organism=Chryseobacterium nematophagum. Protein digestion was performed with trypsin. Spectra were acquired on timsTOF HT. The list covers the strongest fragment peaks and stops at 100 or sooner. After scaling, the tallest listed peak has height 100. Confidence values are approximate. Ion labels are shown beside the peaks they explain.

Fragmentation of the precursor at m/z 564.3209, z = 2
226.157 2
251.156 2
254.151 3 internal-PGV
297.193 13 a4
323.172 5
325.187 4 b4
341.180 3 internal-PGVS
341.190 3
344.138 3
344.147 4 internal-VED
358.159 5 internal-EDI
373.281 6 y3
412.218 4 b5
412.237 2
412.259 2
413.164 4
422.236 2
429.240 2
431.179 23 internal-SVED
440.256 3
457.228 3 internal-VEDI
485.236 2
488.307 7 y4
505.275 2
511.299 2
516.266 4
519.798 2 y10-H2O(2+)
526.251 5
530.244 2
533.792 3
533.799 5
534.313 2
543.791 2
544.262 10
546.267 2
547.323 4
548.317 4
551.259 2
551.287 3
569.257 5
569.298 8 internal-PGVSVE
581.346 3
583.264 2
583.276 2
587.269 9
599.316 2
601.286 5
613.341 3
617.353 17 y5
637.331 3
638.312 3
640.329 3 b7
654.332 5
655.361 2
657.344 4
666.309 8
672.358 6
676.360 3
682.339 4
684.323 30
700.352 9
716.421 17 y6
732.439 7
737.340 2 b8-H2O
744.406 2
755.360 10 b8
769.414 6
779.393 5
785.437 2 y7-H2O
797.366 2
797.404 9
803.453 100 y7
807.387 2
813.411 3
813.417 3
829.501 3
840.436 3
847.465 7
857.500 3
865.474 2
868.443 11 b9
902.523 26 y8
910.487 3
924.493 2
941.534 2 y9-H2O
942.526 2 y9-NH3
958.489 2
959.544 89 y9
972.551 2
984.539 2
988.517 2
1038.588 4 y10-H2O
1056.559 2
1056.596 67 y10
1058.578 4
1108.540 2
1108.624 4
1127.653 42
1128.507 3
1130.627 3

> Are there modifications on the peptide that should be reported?
None to report.

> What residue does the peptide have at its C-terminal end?
K (lysine).

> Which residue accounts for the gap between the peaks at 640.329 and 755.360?
Gap 115.031: aspartate (D), residue mass 115.027.

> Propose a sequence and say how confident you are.
APGVSVEDIIK
Confidence: high, 99%

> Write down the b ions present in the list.
b4, b5, b7, b8 and b9.

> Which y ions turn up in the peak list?
y3, y4, y5, y6, y7, y8, y9 and y10.